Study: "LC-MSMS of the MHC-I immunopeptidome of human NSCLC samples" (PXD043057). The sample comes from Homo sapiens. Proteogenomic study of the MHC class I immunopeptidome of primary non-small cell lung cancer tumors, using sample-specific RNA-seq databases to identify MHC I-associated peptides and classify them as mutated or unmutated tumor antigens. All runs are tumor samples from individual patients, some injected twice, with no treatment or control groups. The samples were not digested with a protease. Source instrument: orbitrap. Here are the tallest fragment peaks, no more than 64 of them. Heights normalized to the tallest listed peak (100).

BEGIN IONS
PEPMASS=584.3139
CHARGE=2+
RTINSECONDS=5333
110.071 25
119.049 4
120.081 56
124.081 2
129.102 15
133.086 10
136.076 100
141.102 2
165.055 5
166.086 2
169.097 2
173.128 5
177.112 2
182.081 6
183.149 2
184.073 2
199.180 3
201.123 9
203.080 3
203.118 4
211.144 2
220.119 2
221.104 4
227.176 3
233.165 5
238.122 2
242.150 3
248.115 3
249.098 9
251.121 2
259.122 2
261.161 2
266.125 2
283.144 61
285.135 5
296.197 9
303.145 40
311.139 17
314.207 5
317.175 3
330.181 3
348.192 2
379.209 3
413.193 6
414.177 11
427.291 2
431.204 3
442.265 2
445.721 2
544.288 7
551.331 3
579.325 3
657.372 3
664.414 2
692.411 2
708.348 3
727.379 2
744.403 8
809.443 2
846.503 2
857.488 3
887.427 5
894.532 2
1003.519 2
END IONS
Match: YFLSILQHF, near certain
Mass error: +0.7 ppm
Intensity explained: 78%
Organism: Homo sapiens
Observed mass: 1166.613 Da
Stretches of unproven order: Y1-F2
Ions assigned: [(166.09, "y1"), (303.15, "y2"), (431.20, "y3"), (544.29, "y4"), (657.37, "y5"), (744.40, "y6"), (857.49, "y7"), (311.14, "b2"), (285.14, "y2-H2O"), (413.19, "y3-H2O"), (414.18, "y3-NH3"), (727.38, "y6-NH3"), (283.14, "a2"), (173.13, "int LS-CO"), (199.18, "int IL-CO"), (201.12, "int LS"), (227.18, "int IL"), (233.17, "int FL-CO"), (242.15, "int LQ"), (261.16, "int FL"), (266.13, "int QH"), (296.20, "int LSI-H2O"), (314.21, "int LSI"), (330.18, "int FLS-H2O"), (348.19, "int FLS"), (379.21, "int LQH"), (427.29, "int LSIL"), (442.27, "int SILQ"), (110.07, "imm. H"), (120.08, "imm. F"), (136.08, "imm. Y")]